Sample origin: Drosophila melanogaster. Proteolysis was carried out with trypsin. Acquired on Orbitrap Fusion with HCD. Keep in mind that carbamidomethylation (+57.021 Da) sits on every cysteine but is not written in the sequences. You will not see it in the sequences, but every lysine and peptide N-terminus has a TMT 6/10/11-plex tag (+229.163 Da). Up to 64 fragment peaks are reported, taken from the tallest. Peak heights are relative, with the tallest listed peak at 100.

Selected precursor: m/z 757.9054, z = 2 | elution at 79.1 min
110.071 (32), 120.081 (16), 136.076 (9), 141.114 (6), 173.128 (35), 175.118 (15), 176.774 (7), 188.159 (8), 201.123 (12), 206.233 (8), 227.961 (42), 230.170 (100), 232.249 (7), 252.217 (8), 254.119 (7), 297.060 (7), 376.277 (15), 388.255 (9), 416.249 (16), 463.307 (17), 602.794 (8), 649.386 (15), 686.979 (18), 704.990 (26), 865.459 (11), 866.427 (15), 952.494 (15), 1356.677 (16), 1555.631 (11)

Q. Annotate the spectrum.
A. 120.081 -> immonium F; 230.170 -> tag ion; 376.277 -> y1+; 388.255 -> a1+; 416.249 -> b1+; 463.307 -> y2+; 649.386 -> y3+; 865.459 -> y5+; 866.427 -> b5+; 952.494 -> y6+

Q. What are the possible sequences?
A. WFSSEWSK (0.99)